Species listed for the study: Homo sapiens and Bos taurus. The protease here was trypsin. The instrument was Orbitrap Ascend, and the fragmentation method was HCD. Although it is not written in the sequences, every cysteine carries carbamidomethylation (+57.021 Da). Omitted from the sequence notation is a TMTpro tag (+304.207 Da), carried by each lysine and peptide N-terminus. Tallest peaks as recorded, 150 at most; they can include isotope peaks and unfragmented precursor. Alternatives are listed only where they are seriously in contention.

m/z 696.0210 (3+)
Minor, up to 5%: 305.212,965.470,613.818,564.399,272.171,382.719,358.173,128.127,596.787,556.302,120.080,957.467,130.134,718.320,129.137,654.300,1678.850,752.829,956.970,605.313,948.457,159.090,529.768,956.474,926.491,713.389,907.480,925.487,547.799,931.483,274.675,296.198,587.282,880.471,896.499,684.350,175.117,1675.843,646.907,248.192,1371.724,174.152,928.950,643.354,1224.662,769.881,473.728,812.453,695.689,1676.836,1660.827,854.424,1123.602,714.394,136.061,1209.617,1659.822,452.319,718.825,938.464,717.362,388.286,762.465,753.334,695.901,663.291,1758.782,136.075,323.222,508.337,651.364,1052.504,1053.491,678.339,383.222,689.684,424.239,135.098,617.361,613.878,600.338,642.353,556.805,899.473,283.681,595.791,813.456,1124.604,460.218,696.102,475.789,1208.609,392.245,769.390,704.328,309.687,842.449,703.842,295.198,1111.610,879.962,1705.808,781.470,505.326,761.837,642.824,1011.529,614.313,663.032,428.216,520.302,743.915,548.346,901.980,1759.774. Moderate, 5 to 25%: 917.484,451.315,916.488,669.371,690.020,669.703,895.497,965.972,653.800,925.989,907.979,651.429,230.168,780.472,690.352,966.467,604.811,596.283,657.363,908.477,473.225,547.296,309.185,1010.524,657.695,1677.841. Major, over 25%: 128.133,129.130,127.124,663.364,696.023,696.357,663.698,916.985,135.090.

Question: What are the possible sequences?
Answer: SRS[+79.9663]FTLDDESLK (95%)

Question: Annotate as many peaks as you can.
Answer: 120.080 (imm. F); 127.124 (tag reporter); 128.127 (tag reporter); 128.133 (tag reporter); 129.130 (tag reporter); 129.137 (tag reporter); 130.134 (tag reporter); 274.675 (b2^2+); 305.212 (tag ion); 309.185 (b3-H3PO4^2+); 309.687 (b3-H3PO4^2+ iso1); 358.173 (b3^2+); 382.719 (b4-H3PO4^2+); 383.222 (b4-H3PO4^2+ iso1); 392.245 (b1); 451.315 (y1); 452.319 (y1 iso1); 473.225 (b5-H2O^2+); 473.728 (b5-H2O^2+ iso1); 529.768 (b6-H2O^2+); 547.296 (b7-H3PO4^2+); 547.799 (b7-H3PO4^2+ iso1); 548.346 (b2); 564.399 (y2); 587.282 (b7-H2O^2+); 596.283 (b7^2+); 596.787 (b7^2+ iso1); 604.811 (b8-H3PO4^2+); 605.313 (b8-H3PO4^2+ iso1); 617.361 (b3-H3PO4); 651.429 (y3); 653.800 (b8^2+); 654.300 (b8^2+ iso1); 663.364 (parent-H3PO4^3+); 663.698 (parent-H3PO4^3+ iso1); 690.020 (parent-H2O^3+); 690.352 (parent-H2O^3+ iso1); 696.023 (parent^3+); 696.357 (parent^3+ iso1); 718.320 (b9^2+); 718.825 (b9^2+ iso1); 752.829 (b10-H2O^2+); 753.334 (b10-H2O^2+ iso1); 761.837 (b10^2+); 762.465 (y4-H2O); 769.390 (b11-H3PO4^2+); 780.472 (y4); 781.470 (y4 iso1); 895.497 (y5); 896.499 (y5 iso1); 1010.524 (y6); 1011.529 (y6 iso1); 1123.602 (y7); 1124.604 (y7 iso1); 1208.609 (b8-H3PO4); 1209.617 (b8-H3PO4 iso1); 1224.662 (y8); 1371.724 (y9)

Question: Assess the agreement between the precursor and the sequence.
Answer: The computed m/z is 696.0286; the error is therefore -11.0 ppm.

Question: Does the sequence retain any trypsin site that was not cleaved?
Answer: 1, on the C-terminal side of R2.

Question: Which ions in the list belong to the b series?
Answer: b1, b2, b3, b7, b8, b9 and b10.

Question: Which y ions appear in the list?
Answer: y1, y2, y3, y4, y5, y6, y7, y8 and y9.